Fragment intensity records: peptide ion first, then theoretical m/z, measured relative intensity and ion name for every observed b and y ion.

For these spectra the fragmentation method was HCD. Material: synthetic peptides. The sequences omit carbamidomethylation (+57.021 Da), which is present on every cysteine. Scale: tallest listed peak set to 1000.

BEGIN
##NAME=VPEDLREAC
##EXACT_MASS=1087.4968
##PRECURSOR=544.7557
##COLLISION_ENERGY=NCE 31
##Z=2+
179.05:120 = y1 / 197.13:40 = b2 / 250.09:20 = y2 / 495.22:1000 = y8 2+ / 535.23:30 = y4 / 648.31:130 = y5 / 763.34:260 = y6 / 892.38:350 = y7 / 910.46:10 = b8 / 989.44:240 = y8
END

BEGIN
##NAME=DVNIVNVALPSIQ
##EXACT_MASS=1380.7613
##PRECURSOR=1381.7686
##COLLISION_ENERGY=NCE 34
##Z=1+
147.08:120 = y1 / 215.10:160 = b2 / 260.16:170 = y2 / 329.15:1000 = b3 / 347.19:30 = y3 / 442.23:770 = b4 / 444.25:610 = y4 / 541.30:250 = b5 / 557.33:150 = y5 / 655.34:160 = b6 /
754.41:320 = b7 / 825.45:170 = b8 / 938.53:40 = b9
END

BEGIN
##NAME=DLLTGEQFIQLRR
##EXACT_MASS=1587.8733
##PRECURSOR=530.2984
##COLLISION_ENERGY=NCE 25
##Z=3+
175.12:10 = y1 / 229.12:270 = b2 / 342.20:60 = b3 / 443.25:30 = b4 / 480.79:30 = y7 2+ / 545.31:20 = y8 2+ / 573.82:340 = y9 2+ / 624.35:950 = y10 2+ / 680.89:1000 = y11 2+
END

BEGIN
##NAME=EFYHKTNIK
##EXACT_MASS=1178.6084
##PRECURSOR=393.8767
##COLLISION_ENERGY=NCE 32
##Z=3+
147.11:400 = y1 / 260.20:140 = y2 / 277.12:10 = b2 / 302.19:50 = y5 2+ / 370.72:1000 = y6 2+ / 374.24:120 = y3 / 452.26:300 = y7 2+ / 460.72:30 = b7 2+ / 475.29:370 = y4 / 517.26:50 = b8 2+ /
525.79:60 = y8 2+ / 603.38:400 = y5 / 740.44:80 = y6
END

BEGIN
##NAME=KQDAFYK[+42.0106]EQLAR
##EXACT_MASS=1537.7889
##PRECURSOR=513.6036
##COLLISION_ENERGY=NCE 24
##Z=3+
175.12:100 = y1 / 244.15:30 = y4 2+ / 246.16:210 = y2 / 308.67:20 = y5 2+ / 359.24:270 = y3 / 372.19:40 = b3 / 393.73:180 = y6 2+ / 443.22:90 = b4 / 462.23:150 = b7 2+ / 475.26:260 = y7 2+ /
487.30:450 = y4 / 526.76:50 = b8 2+ / 548.79:20 = y8 2+ / 590.29:430 = b5 / 590.79:40 = b9 2+ / 616.34:1000 = y5 / 647.33:40 = b10 2+ / 753.36:250 = b6 / 786.45:260 = y6 / 923.46:170 = b7 /
949.51:60 = y7 / 1052.50:60 = b8 / 1180.56:20 = b9
END

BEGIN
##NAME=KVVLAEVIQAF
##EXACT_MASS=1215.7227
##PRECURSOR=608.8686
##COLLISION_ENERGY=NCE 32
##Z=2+
166.09:710 = y1 / 228.17:10 = b2 / 237.12:370 = y2 / 327.24:70 = b3 / 365.18:60 = y3 / 370.24:70 = b7 2+ / 426.78:30 = b8 2+ / 440.32:80 = b4 / 478.27:20 = y4 / 490.81:10 = b9 2+ /
511.36:120 = b5 / 526.33:80 = b10 2+ / 640.40:400 = b6 / 739.47:1000 = b7 / 852.56:480 = b8 / 980.61:180 = b9 / 1051.65:70 = b10
END

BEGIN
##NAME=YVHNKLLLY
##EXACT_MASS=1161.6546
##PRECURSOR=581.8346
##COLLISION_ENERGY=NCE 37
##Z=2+
182.08:1000 = y1 / 263.14:230 = b2 / 295.17:700 = y2 / 378.21:250 = b6 2+ / 400.20:950 = b3 / 450.77:280 = y7 2+ / 514.24:370 = b4 / 642.34:480 = b5 / 649.43:90 = y5 / 755.42:720 = b6 /
763.47:90 = y6 / 868.50:380 = b7 / 900.53:90 = y7
END

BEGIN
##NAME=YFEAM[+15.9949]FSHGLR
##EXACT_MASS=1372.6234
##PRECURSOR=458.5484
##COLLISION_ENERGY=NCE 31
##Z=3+
175.12:290 = y1 / 241.65:130 = y4 2+ / 285.16:100 = y5 2+ / 288.20:70 = y2 / 311.14:190 = b2 / 345.22:680 = y3 / 358.70:250 = y6 2+ / 432.21:350 = y7 2+ / 440.18:10 = b3 / 467.73:600 = y8 2+ /
482.28:690 = y4 / 511.22:20 = b4 / 532.25:350 = y9 2+ / 569.32:950 = y5 / 605.79:350 = y10 2+ / 716.38:1000 = y6 / 863.42:180 = y7 / 934.46:240 = y8 / 1063.50:30 = y9
END

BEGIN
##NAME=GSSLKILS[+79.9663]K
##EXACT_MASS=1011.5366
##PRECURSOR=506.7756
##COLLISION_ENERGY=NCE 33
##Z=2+
145.06:1000 = b2 / 147.11:830 = y1 / 232.09:340 = b3 / 345.18:370 = b4 / 473.27:390 = b5 / 586.36:1000 = b6 / 699.44:410 = b7
END

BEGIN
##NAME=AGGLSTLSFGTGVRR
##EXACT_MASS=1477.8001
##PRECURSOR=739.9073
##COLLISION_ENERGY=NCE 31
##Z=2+
129.07:74 = b2 / 175.12:1000 = y1 / 186.09:444 = b3 / 299.17:333 = b4 / 331.22:56 = y2 / 386.20:185 = b5 / 396.73:56 = y7 2+ / 440.24:130 = y8 2+ / 487.25:111 = b6 / 487.31:37 = y4 /
496.79:185 = y9 2+ / 547.31:204 = y10 2+ / 588.36:74 = y5 / 590.83:333 = y11 2+ / 600.34:56 = b7 / 645.38:204 = y6 / 647.37:111 = y12 2+ / 675.88:241 = y13 2+ / 687.37:74 = b8 / 704.39:222 = y14 2+ /
792.45:185 = y7 / 834.44:19 = b9 / 879.48:333 = y8 / 992.56:111 = y9 / 1093.61:74 = y10 / 1180.64:148 = y11 / 1304.70:296 = b14
END